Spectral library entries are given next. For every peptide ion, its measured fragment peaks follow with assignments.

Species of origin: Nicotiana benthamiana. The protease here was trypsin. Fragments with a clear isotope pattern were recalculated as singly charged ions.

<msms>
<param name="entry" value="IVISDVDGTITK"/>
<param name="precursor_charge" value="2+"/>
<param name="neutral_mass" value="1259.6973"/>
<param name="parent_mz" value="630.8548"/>
<masses>101.071 102.055 110.072 120.081 129.066 129.102 130.065 130.086 136.076 143.118 147.113 155.118 157.134 158.092 159.092 169.097 171.113 173.092 173.129 175.119 181.061 183.113 183.149 185.092 185.129 185.165 186.087 187.072 187.108 187.144 189.087 197.129 199.181 200.139 201.087 201.123 204.134 213.087 213.160 215.139 226.119 228.134 229.118 230.150 242.150 244.165 248.160 253.093 272.120 288.203 294.184 298.139 299.171 316.150 324.130 326.243 361.244 369.177 404.225 415.218 457.207 462.292 469.202 475.220 498.228 506.261 512.208 519.314 541.234 555.213 557.220 560.278 575.232 584.240 585.304 603.314 613.265 634.341 637.305 652.330 670.305 688.316 702.383 726.390 733.410 765.367 771.354 783.387 846.411 848.437 917.458 935.468 963.460 970.501 1025.508 1030.542 1034.499 1048.552 1147.622 1260.625</masses>
<heights>504 485 912 1821 234 2190 282 638 1499 246 1361 258 235 187 352 194 216 203 783 836 186 321 154 153 190 9999 179 212 255 412 185 223 281 1958 202 917 199 192 7363 233 192 658 174 207 185 193 695 518 205 227 336 447 212 466 226 287 471 153 149 195 268 244 482 218 269 162 588 1781 792 169 349 477 193 559 161 2451 234 1362 313 244 754 369 156 165 1339 223 162 267 307 2127 377 7177 178 222 222 537 677 8529 716 177</heights>
<ann>"" "" "" "" "" "y_1-H2O" "" "y_1-NH3" "" "" "y_1" "" "" "" "" "" "" "" "internal IS-CO" "" "" "internal IS-H2O" "" "" "" "a_2" "" "" "" "internal TI-CO" "" "internal TI-H2O" "" "" "" "internal IS" "" "" "b_2" "internal TI" "" "" "" "y_2-H2O" "" "" "y_2" "" "" "" "" "internal ISD-H2O" "" "internal ISD" "" "b_3" "y_3" "" "" "internal VISD" "" "y_4" "" "" "" "" "" "y_5" "" "" "" "" "" "" "" "" "" "y_6" "" "" "" "" "" "" "y_7" "" "" "" "" "y_8" "y_9-H2O" "y_9" "" "" "" "y_10-H2O" "" "y_10" "y_11" ""</ann>
</msms>
Estimated probability: 0.99

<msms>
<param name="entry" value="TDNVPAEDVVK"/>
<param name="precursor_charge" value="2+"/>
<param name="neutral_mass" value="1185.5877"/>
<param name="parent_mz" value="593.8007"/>
<masses>101.071 110.072 115.087 116.071 120.081 129.066 129.102 130.086 136.076 141.102 143.082 147.113 157.097 159.113 161.092 167.082 169.097 171.076 173.056 173.128 175.119 185.092 186.124 189.087 195.088 214.118 215.139 217.082 230.077 238.119 246.181 248.160 251.103 256.129 284.122 284.160 298.139 303.130 313.114 327.166 331.125 345.249 355.069 357.140 367.161 384.187 385.171 395.156 402.198 413.167 430.193 460.277 484.240 494.224 512.235 537.234 575.282 583.309 589.320 611.304 650.318 660.356 739.399 757.409 779.360 856.477 907.421 970.521 1096.516 1187.687</masses>
<heights>204 233 171 201 280 217 596 219 291 243 284 567 105 110 184 245 432 485 112 105 159 139 1216 765 166 214 140 1734 283 127 153 156 519 127 118 388 323 304 345 138 3715 253 302 172 622 201 522 197 1311 1196 761 326 464 143 1461 118 139 203 182 902 108 532 163 9999 181 459 115 645 164 740</heights>
<ann>"" "" "" "" "" "" "y_1-H2O" "y_1-NH3" "" "internal PA-CO" "" "y_1" "" "" "" "" "internal PA" "" "" "" "" "" "internal NV-CO" "a_2" "" "internal NV" "" "b_2" "internal DN" "" "y_2" "" "" "" "" "" "internal PAE" "a_3" "b_3-H2O" "" "b_3" "y_3" "" "" "" "" "" "" "a_4" "b_4-NH3" "b_4" "y_4" "" "" "internal PAEDV" "" "" "" "y_5" "internal PAEDVV" "" "y_6" "y_7-H2O" "y_7" "" "y_8" "" "y_9" "" ""</ann>
</msms>
Estimated probability: 0.99